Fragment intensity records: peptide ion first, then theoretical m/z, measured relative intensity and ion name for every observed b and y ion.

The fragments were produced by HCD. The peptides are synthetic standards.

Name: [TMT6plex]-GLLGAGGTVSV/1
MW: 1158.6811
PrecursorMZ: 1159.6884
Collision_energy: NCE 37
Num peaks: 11
205.118 2 y2
287.192 49 b1
400.276 100 b2
513.360 55 b3
570.381 70 b4
641.418 35 b5
698.440 24 b6
755.461 29 b7
856.509 30 b8
955.577 9 b9
1042.609 5 b10

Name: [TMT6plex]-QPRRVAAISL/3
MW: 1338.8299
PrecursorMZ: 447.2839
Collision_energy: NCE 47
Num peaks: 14
132.102 100 y1
219.134 48 y2
306.195 17 b3 2+
358.229 93 b1
384.246 31 b4 2+
403.255 8 y4
433.780 28 b5 2+
469.298 82 b6 2+
474.292 4 y5
491.811 10 y9 2+
504.817 20 b7 2+
611.383 8 b3
937.589 8 b6
1008.626 4 b7

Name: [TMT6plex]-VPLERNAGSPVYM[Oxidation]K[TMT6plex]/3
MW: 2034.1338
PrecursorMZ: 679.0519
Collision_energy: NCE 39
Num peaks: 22
329.239 100 b1
343.691 2 y3 2+
376.276 28 y1
412.763 9 b5 2+
426.291 2 b2
441.751 4 y5 2+
469.785 5 b6 2+
505.303 2 b7 2+
523.311 5 y2
533.814 4 b8 2+
539.375 11 b3
577.330 9 b9 2+
625.856 4 b10 2+
668.418 10 b4
675.391 15 b11 2+
686.374 7 y3
756.922 8 b12 2+
785.443 2 y4
853.958 8 y13 2+
882.496 4 y5
1066.621 1 b8
1153.653 3 b9

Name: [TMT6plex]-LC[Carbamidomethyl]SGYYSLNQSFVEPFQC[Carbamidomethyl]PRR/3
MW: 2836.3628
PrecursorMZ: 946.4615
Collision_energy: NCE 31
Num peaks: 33
175.119 25 y1
294.655 4 y4 2+
331.220 4 y2
343.254 32 b1
428.273 5 y3
480.745 100 y7 2+
503.285 9 b2
545.267 10 y8 2+
588.303 3 y4
590.317 4 b3
594.801 5 y9 2+
647.338 9 b4
668.335 6 y10 2+
775.880 3 y12 2+
810.402 28 b5
832.902 6 y13 2+
889.444 9 y14 2+
932.960 5 y15 2+
960.483 25 y7
973.465 32 b6
1014.491 7 y16 2+
1060.497 35 b7
1089.526 11 y8
1124.534 10 y18 2+
1168.050 19 y19 2+
1173.581 25 b8
1188.594 8 y9
1248.065 35 y20 2+
1287.624 22 b9
1332.133 18 b20 2+
1415.683 7 b10
1422.695 5 y11
1877.894 8 b14

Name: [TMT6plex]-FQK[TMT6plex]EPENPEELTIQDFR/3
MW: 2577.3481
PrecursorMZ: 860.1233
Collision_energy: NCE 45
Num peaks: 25
175.119 40 y1
322.187 100 y2
377.239 19 b1
431.781 7 b3 2+
437.214 5 y3
496.302 19 b4 2+
505.297 18 b2
544.829 4 b5 2+
565.273 4 y4
609.350 13 b6 2+
666.372 23 b7 2+
678.357 5 y5
714.898 2 b8 2+
779.405 14 y6
843.941 5 b10 2+
862.555 6 b3
892.489 9 y7
991.598 7 b4
1021.531 7 y8
1150.574 3 y9
1217.693 1 b6
1247.627 10 y10
1331.736 3 b7
1361.670 3 y11
1587.765 3 y13

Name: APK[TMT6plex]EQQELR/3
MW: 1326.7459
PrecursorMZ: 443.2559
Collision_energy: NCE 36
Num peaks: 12
169.097 19 b2
175.119 100 y1
263.681 10 b3 2+
288.203 69 y2
392.232 4 b5 2+
417.246 33 y3
526.355 12 b3
545.304 77 y4
580.335 87 y7 2+
628.862 35 y8 2+
673.363 38 y5
802.405 40 y6

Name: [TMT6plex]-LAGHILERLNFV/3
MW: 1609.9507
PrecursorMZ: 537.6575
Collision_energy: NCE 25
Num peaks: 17
118.086 11 y1
265.155 10 y2
304.690 100 b4 2+
361.232 60 b5 2+
417.774 16 b6 2+
471.313 18 b3
482.295 13 b7 2+
502.300 8 y8 2+
560.345 7 b8 2+
608.372 57 b4
616.887 11 b9 2+
648.383 5 y5
673.909 47 b10 2+
747.443 24 b11 2+
777.425 30 y6
890.509 78 y7
1003.594 20 y8

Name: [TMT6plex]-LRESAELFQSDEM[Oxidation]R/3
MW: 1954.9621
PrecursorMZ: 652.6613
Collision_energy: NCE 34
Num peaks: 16
175.119 23 y1
314.703 8 b3 2+
322.154 23 y2
358.219 8 b4 2+
393.737 8 b5 2+
451.197 23 y3
458.258 100 b6 2+
514.801 62 b7 2+
588.335 54 b8 2+
652.364 92 b9 2+
695.880 8 b10 2+
753.393 69 b11 2+
781.315 8 y6
817.915 31 b12 2+
915.510 15 b6
1028.594 8 b7

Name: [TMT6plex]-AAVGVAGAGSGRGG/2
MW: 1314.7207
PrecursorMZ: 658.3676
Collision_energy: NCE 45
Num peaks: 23
133.061 4 y2
289.162 6 y3
301.207 97 b1
346.183 9 y4
372.244 100 b2
433.215 5 y5
471.313 36 b3
490.237 8 y6
528.334 79 b4
561.274 6 y7
592.341 2 b12 2+
618.295 13 y8
627.403 43 b5
689.333 16 y9
698.440 17 b6
755.461 20 b7
788.401 6 y10
826.498 5 b8
845.422 24 y11
883.520 4 b9
944.491 10 y12
1015.528 14 y13
1027.573 1 b11

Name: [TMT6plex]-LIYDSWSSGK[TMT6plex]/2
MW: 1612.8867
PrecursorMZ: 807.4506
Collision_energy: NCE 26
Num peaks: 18
343.254 76 b1
376.276 10 y1
433.297 17 y2
456.338 66 b2
520.329 21 y3
607.361 37 y4
619.402 24 b3
734.429 98 b4
793.441 21 y5
821.461 18 b5
880.473 100 y6
995.500 32 y7
1007.540 13 b6
1094.572 9 b7
1158.563 59 y8
1181.604 6 b8
1238.625 3 b9
1271.647 43 y9